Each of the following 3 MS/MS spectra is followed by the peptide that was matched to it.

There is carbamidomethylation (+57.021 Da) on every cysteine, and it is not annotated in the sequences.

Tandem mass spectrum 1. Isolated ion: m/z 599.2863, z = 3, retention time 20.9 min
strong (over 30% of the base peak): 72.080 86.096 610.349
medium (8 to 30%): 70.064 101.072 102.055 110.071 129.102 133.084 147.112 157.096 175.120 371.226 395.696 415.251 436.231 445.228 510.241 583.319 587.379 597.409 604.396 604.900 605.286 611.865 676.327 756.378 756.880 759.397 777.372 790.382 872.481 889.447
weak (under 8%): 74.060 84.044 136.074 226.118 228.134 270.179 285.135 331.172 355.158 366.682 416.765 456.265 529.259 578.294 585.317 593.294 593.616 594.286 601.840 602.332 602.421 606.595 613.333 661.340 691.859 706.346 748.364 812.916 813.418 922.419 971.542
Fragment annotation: y1 +K (147.112) | y1(2+) (74.060) | y5 (578.294) | y6 +Q (706.346) | y8 +SE (922.419) | y9(2+) +P (510.241) | b2 +FH (285.135) | b4 +ML (529.259) | b5 +F (676.327) | b6 +T (777.372) | y1-H2O (129.102) | prec-H2O(3+) (593.294) | prec-NH3(3+) (593.616) | immonium P (70.064) | immonium E-H2O (84.044) | immonium L/I (86.096) | immonium Q (101.072) | immonium E (102.055) | immonium H (110.071)
Best hit: FHMLFTPSEQSSAWK (0.99)
Calculated monoisotopic mass: 1794.8399 Da
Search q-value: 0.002
Precursor neutral mass: 1794.837 Da

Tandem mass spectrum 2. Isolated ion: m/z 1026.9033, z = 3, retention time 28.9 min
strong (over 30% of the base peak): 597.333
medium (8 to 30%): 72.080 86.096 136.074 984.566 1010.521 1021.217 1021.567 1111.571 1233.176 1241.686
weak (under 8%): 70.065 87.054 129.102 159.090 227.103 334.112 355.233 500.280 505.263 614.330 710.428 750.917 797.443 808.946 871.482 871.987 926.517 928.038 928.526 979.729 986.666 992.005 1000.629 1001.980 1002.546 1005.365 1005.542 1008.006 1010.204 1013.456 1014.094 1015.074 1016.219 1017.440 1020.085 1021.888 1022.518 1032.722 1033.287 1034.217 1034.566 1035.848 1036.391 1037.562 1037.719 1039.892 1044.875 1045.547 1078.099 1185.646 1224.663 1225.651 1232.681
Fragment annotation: y4 (500.280) | y5 +P (597.333) | y6 +L (710.428) | y7 +S (797.443) | y10 +ADQ (1111.571) | y22(2+) (1233.176) | b5 (614.330) | b11 (1224.663) | b13(2+) +YL (750.917) | b15(2+) +IQ (871.482) | b16(2+) +I (928.038) | b17(2+) +L (984.566) | b18(2+) +A (1020.085) | b22(2+) (1241.686) | y9-H2O (1022.518) | b9-H2O (1021.567) | b22-H2O(2+) (1232.681) | prec-NH3(3+) (1021.217) | int. PE (227.103) | int. LIQ (355.233) | immonium P (70.065) | immonium V (72.080) | immonium L/I (86.096) | immonium Y (136.074) | immonium W (159.090) | b15(2+) iso1 (871.987)
Best hit: IAWKDPKTVQGYLIQILADQSLPPEVR (0.90)
Calculated monoisotopic mass: 3077.6914 Da
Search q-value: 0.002
Precursor neutral mass: 3077.688 Da

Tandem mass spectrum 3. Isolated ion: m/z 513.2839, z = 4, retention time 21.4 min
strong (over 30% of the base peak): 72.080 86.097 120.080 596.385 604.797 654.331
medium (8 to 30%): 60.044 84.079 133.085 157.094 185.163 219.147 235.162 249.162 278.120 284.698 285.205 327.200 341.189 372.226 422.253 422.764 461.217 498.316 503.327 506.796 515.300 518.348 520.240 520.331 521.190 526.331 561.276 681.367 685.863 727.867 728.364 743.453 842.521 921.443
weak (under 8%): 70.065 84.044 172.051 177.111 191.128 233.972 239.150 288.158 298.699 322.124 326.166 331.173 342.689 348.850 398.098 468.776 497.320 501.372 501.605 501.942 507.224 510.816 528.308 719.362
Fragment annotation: y7 (921.443) | y7(2+) (461.217) | y9(2+) +SI (561.276) | y10(2+) +S (604.797) | y11(2+) +V (654.331) | y12(2+) +F (727.867) | b4 (497.320) | b4(2+) (249.162) | b5 +V (596.385) | b5(2+) (298.699) | b6 +F (743.453) | b6(2+) (372.226) | b7 +V (842.521) | y12-NH3(2+) (719.362) | int. VQV (327.200) | immonium S (60.044) | immonium V (72.080) | immonium E-H2O (84.044) | immonium K-NH3 (84.079) | immonium L/I (86.097) | immonium F (120.080) | y12(2+) iso1 (728.364)
Best hit: LRVQVFVSSITESDRWK (0.90)
Calculated monoisotopic mass: 2049.1007 Da
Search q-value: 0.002
Precursor neutral mass: 2049.106 Da

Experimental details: Digest: trypsin. Note that fragmentation was by CID.